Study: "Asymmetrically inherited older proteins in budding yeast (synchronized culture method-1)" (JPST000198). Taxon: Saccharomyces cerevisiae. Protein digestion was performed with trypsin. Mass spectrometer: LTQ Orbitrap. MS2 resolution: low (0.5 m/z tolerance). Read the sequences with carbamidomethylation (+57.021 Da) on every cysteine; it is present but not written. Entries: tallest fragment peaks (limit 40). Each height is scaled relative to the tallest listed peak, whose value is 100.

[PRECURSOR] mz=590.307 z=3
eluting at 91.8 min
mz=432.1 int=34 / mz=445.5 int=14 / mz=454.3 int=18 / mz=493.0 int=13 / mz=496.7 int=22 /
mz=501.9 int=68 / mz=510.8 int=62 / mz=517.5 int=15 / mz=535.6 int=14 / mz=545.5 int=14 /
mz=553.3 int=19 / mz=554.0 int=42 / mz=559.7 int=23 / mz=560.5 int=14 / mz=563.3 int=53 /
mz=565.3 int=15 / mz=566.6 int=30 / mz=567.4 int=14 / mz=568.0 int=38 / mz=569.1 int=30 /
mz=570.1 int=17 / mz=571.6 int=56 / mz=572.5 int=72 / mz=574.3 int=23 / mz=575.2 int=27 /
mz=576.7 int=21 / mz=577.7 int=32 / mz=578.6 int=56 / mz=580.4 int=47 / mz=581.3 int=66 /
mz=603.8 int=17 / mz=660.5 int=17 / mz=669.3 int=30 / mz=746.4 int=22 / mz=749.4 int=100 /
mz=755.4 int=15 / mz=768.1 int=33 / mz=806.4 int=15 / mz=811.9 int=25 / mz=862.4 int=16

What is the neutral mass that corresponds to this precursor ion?
In daltons, 1767.899, from (m/z − 1.00728) × 3.

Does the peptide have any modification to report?
None.

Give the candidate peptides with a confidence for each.
SNHLPSGLTLWMGDIK (99%)

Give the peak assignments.
432.1 = y4, 454.3 = b9^2, 510.8 = b10^2, 563.3 = y5, 603.8 = b11^2, 660.5 = b12-H2O^2, 669.3 = b12^2, 749.4 = y6, 755.4 = b14^2, 806.4 = b8, 811.9 = b15^2, 862.4 = y7

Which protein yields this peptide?
Phosphomevalonate kinase (ERG8, P24521), residues 257 to 272.

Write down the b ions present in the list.
b8, b9, b10, b11, b12, b14 and b15.

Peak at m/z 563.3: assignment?
m/z 563.3 is y5: the last 5 residues (MGDIK), charge 1+.

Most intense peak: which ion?
m/z: 749.4 | Ion: y6 | Description: the last 6 residues (WMGDIK), charge 1+